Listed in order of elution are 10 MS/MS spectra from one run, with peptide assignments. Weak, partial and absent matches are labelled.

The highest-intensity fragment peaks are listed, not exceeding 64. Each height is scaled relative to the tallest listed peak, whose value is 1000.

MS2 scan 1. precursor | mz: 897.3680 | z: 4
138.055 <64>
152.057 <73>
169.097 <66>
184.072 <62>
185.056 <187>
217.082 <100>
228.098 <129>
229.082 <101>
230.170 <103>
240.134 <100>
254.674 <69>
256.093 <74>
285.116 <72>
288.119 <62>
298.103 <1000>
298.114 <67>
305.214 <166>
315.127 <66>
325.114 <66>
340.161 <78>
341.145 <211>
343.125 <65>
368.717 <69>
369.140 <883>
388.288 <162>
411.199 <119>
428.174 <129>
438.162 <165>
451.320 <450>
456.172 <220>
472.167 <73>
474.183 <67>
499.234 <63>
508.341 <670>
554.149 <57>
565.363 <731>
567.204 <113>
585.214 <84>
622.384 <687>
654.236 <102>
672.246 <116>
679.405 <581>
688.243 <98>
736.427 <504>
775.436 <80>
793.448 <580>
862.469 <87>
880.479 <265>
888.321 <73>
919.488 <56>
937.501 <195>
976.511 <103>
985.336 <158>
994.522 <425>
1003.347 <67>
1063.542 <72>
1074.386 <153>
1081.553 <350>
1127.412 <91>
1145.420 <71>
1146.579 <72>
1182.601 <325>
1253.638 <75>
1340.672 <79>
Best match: [+42.0106]-ADS[+79.9663]ASESDTDAAGGGPAAMQSSC[+57.0215]SATSGGSGGGGGGK[+304.2071]
Posterior probability: 85%
Other possibilities: [+42.0106]-ADSASES[+79.9663]DTDAAGGGPAAMQSSC[+57.0215]SATSGGSGGGGGGK[+304.2071], probability 5%
The peaks do not settle the modification site.
Elemental formula: C128[13C]7H218N41[15N]2O65PS2
Backbone bonds with an ion: 16 of 36
Protein match: Coiled-coil domain-containing protein 6 (Ccdc6, D3YZP9)
Order not fixed by the main ion series: A1-D2, S3-S5, E6-C23
Fragment assignments (first sequence): int(PA) at 169.10; int(SE) at 217.08; b2 at 229.08; int(PAA) at 240.13; y2++ at 254.67; int(ASE) at 288.12; b3-H3PO4 at 298.10; whole tag at 305.21; int(DAAG) at 315.13; y6++ at 368.72; b4-H3PO4 at 369.14; y1 at 451.32; b5-H3PO4 at 456.17; int(PAAMQ) at 499.23; y2 at 508.34; b5 at 554.15; y3 at 565.36; b6-H3PO4 at 585.21; y4 at 622.38; b7-H3PO4 at 672.25; y5 at 679.41; y6 at 736.43; y7 at 793.45; y8-H2O at 862.47; y8 at 880.48; b9-H3PO4 at 888.32; y9-H2O at 919.49; y9 at 937.50; y10-H2O at 976.51; y10 at 994.52; b10-H3PO4 at 1003.35; y11-H2O at 1063.54; b11-H3PO4 at 1074.39; y11 at 1081.55; b12-H3PO4 at 1145.42; y12 at 1182.60; y13 at 1253.64; y14 at 1340.67

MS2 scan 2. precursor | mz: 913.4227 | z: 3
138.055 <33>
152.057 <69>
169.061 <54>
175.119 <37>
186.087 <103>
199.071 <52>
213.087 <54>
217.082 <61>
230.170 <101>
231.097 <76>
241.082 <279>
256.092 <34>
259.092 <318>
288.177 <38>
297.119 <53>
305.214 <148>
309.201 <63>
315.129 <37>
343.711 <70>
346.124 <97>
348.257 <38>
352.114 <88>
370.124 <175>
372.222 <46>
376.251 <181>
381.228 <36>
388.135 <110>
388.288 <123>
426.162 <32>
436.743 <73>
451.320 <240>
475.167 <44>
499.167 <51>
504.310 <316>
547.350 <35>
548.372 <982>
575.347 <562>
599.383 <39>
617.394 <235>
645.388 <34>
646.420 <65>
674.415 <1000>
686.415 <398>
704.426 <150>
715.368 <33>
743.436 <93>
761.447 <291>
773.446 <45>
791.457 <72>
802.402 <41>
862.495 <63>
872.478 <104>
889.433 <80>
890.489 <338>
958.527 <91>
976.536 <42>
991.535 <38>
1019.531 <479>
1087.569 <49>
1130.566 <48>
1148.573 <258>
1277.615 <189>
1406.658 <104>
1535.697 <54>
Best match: [+304.2071]-AQAVSEEEEEEEGQSSS[+79.9663]PK[+304.2071]
Posterior probability: 99%
Elemental formula: C97[13C]14H179N24[15N]4O49P
Backbone bonds with an ion: 16 of 18
Protein match: ATP-dependent RNA helicase DDX24 (Ddx24, Q9ESV0)
Order not fixed by the main ion series: E12-Q14
Fragment assignments: int(GQ) at 186.09; int(SE-H2O) at 199.07; int(SE) at 217.08; int(EE-CO) at 231.10; int(EE-H2O) at 241.08; int(EE) at 259.09; int(EGQ-H2O) at 297.12; whole tag at 305.21; y3-H3PO4++ at 309.20; int(EGQ) at 315.13; int(SEE) at 346.12; a1 at 348.26; int(EEE-H2O) at 370.12; b1 at 376.25; int(EEE) at 388.14; y1 at 451.32; int(SEEE) at 475.17; b2 at 504.31; a3 at 547.35; y2 at 548.37; b3 at 575.35; y3-H3PO4 at 617.39; a4 at 646.42; b4 at 674.42; y4-H3PO4 at 704.43; y3 at 715.37; b5-H2O at 743.44; b5 at 761.45; y5-H3PO4 at 791.46; y4 at 802.40; a6 at 862.50; b6-H2O at 872.48; y5 at 889.43; b6 at 890.49; y7-H3PO4 at 976.54; a7 at 991.54; b7 at 1019.53; b8-H2O at 1130.57; b8 at 1148.57; b9 at 1277.62; b10 at 1406.66; b11 at 1535.70

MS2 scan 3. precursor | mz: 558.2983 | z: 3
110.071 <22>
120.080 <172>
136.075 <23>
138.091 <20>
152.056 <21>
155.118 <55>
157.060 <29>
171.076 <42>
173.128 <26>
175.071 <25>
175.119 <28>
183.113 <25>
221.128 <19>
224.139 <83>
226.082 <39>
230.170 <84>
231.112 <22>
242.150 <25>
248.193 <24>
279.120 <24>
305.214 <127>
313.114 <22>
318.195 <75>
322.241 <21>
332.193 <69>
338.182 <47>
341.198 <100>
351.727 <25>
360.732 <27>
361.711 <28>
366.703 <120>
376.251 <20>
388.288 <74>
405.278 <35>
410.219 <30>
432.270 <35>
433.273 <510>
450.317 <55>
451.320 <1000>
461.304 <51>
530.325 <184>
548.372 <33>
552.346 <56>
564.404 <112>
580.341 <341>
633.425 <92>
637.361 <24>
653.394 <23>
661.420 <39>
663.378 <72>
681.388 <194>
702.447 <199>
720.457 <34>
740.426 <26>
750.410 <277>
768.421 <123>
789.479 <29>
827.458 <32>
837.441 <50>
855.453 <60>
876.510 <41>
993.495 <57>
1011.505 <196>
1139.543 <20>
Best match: [+304.2071]-QFTSSSS[+79.9663]IK[+304.2071]
Posterior probability: 85%
Other possibilities: [+304.2071]-QFTSSS[+79.9663]SIK[+304.2071], probability 10%
The peaks do not settle the modification site.
Elemental formula: C58[13C]14H120N13[15N]4O25P
Backbone bonds with an ion: 7 of 8
Order not fixed by the main ion series: S6-S7
Fragment assignments (first sequence): imm F at 120.08; int(SS-H2O) at 157.06; int(SS) at 175.07; whole tag at 305.21; y4-H3PO4++ at 360.73; a1 at 405.28; b1 at 433.27; y1 at 451.32; a2 at 552.35; y2 at 564.40; b2 at 580.34; y3-H3PO4 at 633.43; a3 at 653.39; b3-H2O at 663.38; b3 at 681.39; y4-H3PO4 at 720.46; a4 at 740.43; b4-H2O at 750.41; b4 at 768.42; a5 at 827.46; b5-H2O at 837.44; b5 at 855.45; b7-H3PO4 at 1011.51

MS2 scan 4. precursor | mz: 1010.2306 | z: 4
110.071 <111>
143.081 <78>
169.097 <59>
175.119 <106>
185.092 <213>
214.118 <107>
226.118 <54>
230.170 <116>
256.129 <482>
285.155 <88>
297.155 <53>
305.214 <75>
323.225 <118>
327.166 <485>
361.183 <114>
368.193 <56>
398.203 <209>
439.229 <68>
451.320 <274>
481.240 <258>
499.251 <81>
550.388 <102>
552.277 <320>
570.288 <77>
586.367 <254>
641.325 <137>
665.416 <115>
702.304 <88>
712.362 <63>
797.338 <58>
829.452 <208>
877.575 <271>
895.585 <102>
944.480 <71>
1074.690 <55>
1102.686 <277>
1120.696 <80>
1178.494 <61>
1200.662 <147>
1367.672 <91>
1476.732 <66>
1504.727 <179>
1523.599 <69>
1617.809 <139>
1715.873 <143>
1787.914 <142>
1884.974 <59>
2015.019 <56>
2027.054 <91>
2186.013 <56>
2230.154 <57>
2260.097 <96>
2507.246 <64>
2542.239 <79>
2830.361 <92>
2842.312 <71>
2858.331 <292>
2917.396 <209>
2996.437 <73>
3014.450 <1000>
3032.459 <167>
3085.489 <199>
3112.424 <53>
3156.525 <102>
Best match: [+42.0106]-AAAAATAAAAAAPS[+79.9663]GGGGGGEEERLEEK[+304.2071]SEDQDLQGLR
Posterior probability: 60%
Other possibilities: [+42.0106]-AAAAATAAAAAAPSGGGGGGEEERLEEK[+304.2071]S[+79.9663]EDQDLQGLR, probability 25%
The peaks do not settle the modification site.
Fragment assignments (first sequence): y1 at 175.12; b2 at 185.09; int(AAA) at 214.12; b3 at 256.13; int(AAAA) at 285.16; whole tag at 305.21; b4 at 327.17; b5 at 398.20; b6-H2O at 481.24; b6 at 499.25; b7-H2O at 552.28; b7 at 570.29; y5 at 586.37; b8 at 641.33; b9 at 712.36; y7 at 829.45; y8 at 944.48; y18 at 2507.25; b30-H3PO4 at 2996.44

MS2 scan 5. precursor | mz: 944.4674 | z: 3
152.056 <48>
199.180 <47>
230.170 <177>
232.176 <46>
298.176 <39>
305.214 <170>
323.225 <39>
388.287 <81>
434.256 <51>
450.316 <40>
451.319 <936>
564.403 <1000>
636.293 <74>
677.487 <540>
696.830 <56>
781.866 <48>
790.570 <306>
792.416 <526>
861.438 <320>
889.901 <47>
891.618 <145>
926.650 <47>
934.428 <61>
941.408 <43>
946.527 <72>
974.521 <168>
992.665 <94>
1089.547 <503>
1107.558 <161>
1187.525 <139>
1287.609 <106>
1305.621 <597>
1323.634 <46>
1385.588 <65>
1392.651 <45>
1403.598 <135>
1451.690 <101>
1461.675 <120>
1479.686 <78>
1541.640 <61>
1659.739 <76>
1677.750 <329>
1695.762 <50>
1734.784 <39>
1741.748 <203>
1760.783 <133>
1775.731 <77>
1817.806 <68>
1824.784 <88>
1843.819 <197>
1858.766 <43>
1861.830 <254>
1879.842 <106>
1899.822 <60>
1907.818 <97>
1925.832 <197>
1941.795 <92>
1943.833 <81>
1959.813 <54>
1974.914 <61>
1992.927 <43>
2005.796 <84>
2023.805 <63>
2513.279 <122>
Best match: [+304.2071]-ERSDS[+79.9663]LDTDSSM[+15.9949]DTTLILK[+304.2071]
Posterior probability: 75%
Other possibilities: [+304.2071]-ERSDSLDTDS[+79.9663]SM[+15.9949]DTTLILK[+304.2071], probability 10%; [+304.2071]-ERSDSLDT[+79.9663]DSSM[+15.9949]DTTLILK[+304.2071], probability 5%; [+304.2071]-ERS[+79.9663]DSLDTDSSM[+15.9949]DTTLILK[+304.2071], probability 5%
The peaks do not settle the modification site.
Protein match: Centrosomal protein of 170 kDa (Cep170, Q6A065)
Fragment assignments (first sequence): whole tag at 305.21; b1 at 434.26; y1 at 451.32; y2 at 564.40; y3 at 677.49; b10-H3PO4++ at 696.83; y4 at 790.57; b4 at 792.42; b5-H3PO4 at 861.44; y5 at 891.62; b5-H2O at 941.41; b6-H3PO4 at 974.52; y6 at 992.67; b7-H3PO4 at 1089.55; b7 at 1187.53; b9-H3PO4 at 1305.62; b9-H2O at 1385.59; b10-H3PO4 at 1392.65; b9 at 1403.60; b11-H3PO4 at 1479.69; b13-H3PO4 at 1741.75; b13-CH4SO at 1775.73; b15-H3PO4 at 1943.83; b15-H2O at 2023.81

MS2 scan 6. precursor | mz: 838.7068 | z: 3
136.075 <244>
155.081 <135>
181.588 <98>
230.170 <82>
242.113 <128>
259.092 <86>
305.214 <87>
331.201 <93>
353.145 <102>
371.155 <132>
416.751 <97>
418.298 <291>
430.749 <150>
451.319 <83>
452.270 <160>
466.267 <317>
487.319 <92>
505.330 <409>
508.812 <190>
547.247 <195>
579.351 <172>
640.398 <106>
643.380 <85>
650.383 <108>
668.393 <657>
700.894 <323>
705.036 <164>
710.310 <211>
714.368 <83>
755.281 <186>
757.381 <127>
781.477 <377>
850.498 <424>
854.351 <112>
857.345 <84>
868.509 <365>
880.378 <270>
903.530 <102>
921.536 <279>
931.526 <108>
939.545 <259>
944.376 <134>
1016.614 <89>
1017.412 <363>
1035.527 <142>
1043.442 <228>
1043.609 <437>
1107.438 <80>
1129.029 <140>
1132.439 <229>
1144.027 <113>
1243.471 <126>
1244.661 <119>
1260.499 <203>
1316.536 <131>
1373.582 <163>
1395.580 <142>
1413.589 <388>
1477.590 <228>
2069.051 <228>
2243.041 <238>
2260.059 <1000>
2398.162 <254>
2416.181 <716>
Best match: [+304.2071]-LSYLSAPGSEYSM[+15.9949]YS[+79.9663]TDSR
Posterior probability: 50%
Other possibilities: [+304.2071]-LSYLSAPGSEYSM[+15.9949]YST[+79.9663]DSR, probability 30%; [+304.2071]-LSYLSAPGSEYSM[+15.9949]YSTDS[+79.9663]R, probability 20%
The peaks do not settle the modification site.
Protein match: Tight junction protein 1 (Tjp1, P39447)
Fragment assignments (first sequence): imm Y at 136.08; int(PGS) at 242.11; whole tag at 305.21; int(PGSE) at 371.16; b1 at 418.30; b2-H2O at 487.32; b2 at 505.33; y5-H3PO4 at 547.25; a3 at 640.40; b3-H2O at 650.38; b3 at 668.39; y6-H3PO4 at 710.31; b4 at 781.48; b5-H2O at 850.50; y7-H3PO4 at 857.35; b5 at 868.51; b6-H2O at 921.54; b6 at 939.55; y8-H3PO4 at 944.38; y9-H3PO4 at 1107.44; y13-H3PO4 at 1477.59

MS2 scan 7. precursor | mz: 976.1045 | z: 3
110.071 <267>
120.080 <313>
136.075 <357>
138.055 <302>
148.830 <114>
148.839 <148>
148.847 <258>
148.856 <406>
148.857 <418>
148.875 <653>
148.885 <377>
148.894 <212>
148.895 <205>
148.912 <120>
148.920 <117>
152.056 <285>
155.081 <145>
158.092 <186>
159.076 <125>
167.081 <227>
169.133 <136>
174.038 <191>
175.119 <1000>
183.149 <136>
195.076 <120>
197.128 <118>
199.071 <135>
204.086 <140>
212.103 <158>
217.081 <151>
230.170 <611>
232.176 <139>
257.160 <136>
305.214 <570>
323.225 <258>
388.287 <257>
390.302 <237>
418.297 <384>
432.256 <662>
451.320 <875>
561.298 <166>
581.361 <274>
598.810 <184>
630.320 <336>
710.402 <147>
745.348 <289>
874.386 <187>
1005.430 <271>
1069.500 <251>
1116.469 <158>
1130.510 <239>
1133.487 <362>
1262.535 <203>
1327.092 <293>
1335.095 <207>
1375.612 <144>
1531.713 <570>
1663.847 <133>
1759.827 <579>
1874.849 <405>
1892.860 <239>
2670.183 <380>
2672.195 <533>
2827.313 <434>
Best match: [+304.2071]-LYEEDDLDRLEQMEDS[+79.9663]EGTVR
Posterior probability: 99%
Elemental formula: C112[13C]7H190N29[15N]2O50PS
Backbone bonds with an ion: 7 of 20
Protein match: Liprin-beta-1 (Ppfibp1, Q8C8U0)
Order not fixed by the main ion series: E4-D6, L7-S16, G18-V20
Fragment assignments: imm Y at 136.08; y1-NH3 at 158.09; y1 at 175.12; y2-NH3 at 257.16; whole tag at 305.21; a1 at 390.30; b1 at 418.30; y4 at 432.26; y5 at 561.30; b2 at 581.36; y6-H3PO4 at 630.32; b3 at 710.40; y7-H3PO4 at 745.35; y8-H3PO4 at 874.39; y9-H3PO4 at 1005.43; b6 at 1069.50; y10-H3PO4 at 1133.49; y11-H3PO4 at 1262.54; y12-H3PO4 at 1375.61; y13-H3PO4 at 1531.71; y15-H3PO4 at 1759.83; y16-H3PO4 at 1874.85

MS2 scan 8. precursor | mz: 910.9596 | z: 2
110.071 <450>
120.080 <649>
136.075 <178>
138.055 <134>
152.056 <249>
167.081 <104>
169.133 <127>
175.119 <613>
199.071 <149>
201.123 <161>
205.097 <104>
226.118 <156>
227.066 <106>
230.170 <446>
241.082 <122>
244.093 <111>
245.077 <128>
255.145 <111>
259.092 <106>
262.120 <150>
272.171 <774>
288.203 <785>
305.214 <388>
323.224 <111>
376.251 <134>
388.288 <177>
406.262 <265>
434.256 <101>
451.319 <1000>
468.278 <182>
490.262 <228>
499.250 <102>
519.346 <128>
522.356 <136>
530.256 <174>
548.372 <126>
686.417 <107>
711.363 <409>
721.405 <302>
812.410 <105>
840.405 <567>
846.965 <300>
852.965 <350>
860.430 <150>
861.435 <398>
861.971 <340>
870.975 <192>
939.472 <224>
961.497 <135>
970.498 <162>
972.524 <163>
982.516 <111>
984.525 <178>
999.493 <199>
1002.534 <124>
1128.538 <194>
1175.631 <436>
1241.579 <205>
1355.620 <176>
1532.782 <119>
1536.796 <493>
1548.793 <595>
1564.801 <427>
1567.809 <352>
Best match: [+304.2071]-TLSDFNSLISS[+79.9663]PR
Posterior probability: 75%
Other possibilities: [+304.2071]-TLSDFNS[+79.9663]LISSPR, probability 15%; [+304.2071]-TLSDFNSLIS[+79.9663]SPR, probability 10%
The peaks do not settle the modification site.
Protein match: Tubby-related protein 4 (Tulp4, Q9JIL5)
Fragment assignments (first sequence): imm F at 120.08; y1 at 175.12; y2-NH3 at 255.15; y2 at 272.17; whole tag at 305.21; b1 at 406.26; b2 at 519.35; b4 at 721.41; prec-H3PO4++ at 861.97; b6 at 982.52; y9-H3PO4 at 1002.53

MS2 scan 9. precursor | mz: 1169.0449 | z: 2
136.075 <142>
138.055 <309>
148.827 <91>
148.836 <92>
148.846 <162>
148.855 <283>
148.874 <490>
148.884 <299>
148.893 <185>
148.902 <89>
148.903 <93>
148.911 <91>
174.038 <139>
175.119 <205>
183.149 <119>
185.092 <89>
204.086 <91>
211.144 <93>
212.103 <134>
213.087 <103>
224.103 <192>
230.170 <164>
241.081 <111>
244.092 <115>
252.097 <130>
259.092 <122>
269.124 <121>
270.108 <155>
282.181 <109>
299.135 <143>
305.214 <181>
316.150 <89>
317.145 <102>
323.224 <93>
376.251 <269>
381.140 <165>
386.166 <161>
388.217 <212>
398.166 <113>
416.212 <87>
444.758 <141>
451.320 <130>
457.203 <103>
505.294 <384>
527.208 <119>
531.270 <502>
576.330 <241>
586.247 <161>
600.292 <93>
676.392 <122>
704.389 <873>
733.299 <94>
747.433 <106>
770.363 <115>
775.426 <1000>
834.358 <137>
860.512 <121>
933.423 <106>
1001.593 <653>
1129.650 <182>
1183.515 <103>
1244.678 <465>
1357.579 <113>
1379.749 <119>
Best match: [+304.2071]-AEAQALLQDYVS[+79.9663]TQSAEE
Posterior probability: 45%
Other possibilities: [+304.2071]-AEAQALLQDYVSTQS[+79.9663]AEE, probability 30%; [+304.2071]-AEAQALLQDYVST[+79.9663]QSAEE, probability 20%
The peaks do not settle the modification site.
Fragment assignments (first sequence): imm Y at 136.08; y2-H2O at 259.09; int(TQS-H2O) at 299.14; whole tag at 305.21; int(TQS) at 317.15; b1 at 376.25; b2 at 505.29; b3 at 576.33; a4 at 676.39; b4 at 704.39; y7-H3PO4 at 733.30; a5 at 747.43; b5 at 775.43; b7 at 1001.59; b8 at 1129.65; b9 at 1244.68

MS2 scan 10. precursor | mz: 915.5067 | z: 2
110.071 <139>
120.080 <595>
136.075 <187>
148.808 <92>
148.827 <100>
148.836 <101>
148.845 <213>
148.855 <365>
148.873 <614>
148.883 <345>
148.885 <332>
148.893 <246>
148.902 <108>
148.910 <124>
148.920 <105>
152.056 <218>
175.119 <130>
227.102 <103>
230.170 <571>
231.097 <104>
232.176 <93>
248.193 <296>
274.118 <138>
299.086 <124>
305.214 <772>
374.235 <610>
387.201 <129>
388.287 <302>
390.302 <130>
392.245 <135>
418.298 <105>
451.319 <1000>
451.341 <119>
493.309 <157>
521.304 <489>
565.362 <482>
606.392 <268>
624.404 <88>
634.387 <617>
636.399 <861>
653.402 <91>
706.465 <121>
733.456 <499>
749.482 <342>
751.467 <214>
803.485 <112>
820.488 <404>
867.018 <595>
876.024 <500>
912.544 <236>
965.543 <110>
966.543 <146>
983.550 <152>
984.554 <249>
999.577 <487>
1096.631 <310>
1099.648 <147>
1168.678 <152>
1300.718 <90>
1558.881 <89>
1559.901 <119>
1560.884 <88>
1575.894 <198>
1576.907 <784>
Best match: [+304.2071]-S[+79.9663]FLVSYIANK[+304.2071]
Posterior probability: 99%
Elemental formula: C70[13C]14H135N14[15N]4O24P
Backbone bonds with an ion: 6 of 9
Protein match: Glutamine--tRNA ligase (Qars1, Q8BML9)
Order not fixed by the main ion series: S1-V4
Fragment assignments: imm F at 120.08; imm Y at 136.08; whole tag at 305.21; y1 at 451.32; b2-H3PO4 at 521.30; y2 at 565.36; b3-H3PO4 at 634.39; y3 at 636.40; b4-H3PO4 at 733.46; y4 at 749.48; b5-H3PO4 at 820.49; y5 at 912.54; b6-H3PO4 at 983.55; y6 at 999.58; b7-H3PO4 at 1096.63

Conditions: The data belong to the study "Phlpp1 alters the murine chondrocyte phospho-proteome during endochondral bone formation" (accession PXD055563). The material is from Mus musculus. Recorded for this sample: material: chondrocytes; extract: phosphopeptide enriched (Fe-NTA); fraction: 03. Proteins were proteolysed with trypsin. Which instrument? Orbitrap Fusion Lumos.